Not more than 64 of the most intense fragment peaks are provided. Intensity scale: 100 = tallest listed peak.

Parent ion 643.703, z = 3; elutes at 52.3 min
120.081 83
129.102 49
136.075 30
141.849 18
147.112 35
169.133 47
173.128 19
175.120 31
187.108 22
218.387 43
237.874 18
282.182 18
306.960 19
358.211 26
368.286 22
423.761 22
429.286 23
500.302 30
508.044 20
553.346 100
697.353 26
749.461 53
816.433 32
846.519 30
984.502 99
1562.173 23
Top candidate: TSVGSRPALDVPPVPAIPR
P(correct): 90%
Lower-ranked matches: n/a
Matched intensity: 38%
Backbone bonds with an ion: 5 of 18
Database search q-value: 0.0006
Fragment ions:
120.081 83 ?
129.102 49 ?
136.075 30 ?
141.849 18 ?
147.112 35 ?
169.133 47 ?
173.128 19 ?
175.120 31 y1
187.108 22 ?
218.387 43 ?
237.874 18 ?
282.182 18 internal-PAL
306.960 19 ?
358.211 26 ?
368.286 22 ?
423.761 22 y8^2
429.286 23 ?
500.302 30 ?
508.044 20 ?
553.346 100 y5
697.353 26 ?
749.461 53 y7
816.433 32 ?
846.519 30 y8
984.502 99 b10
1562.173 23 ?

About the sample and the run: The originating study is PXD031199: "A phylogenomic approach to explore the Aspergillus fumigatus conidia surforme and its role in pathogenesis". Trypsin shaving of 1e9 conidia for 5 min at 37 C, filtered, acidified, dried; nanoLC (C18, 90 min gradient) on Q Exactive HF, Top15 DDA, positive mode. Sample details: material: conidial surface peptides (trypsin shaving); medium: potato dextrose agar. Protease used: trypsin. Acquisition was done on Q Exactive HF.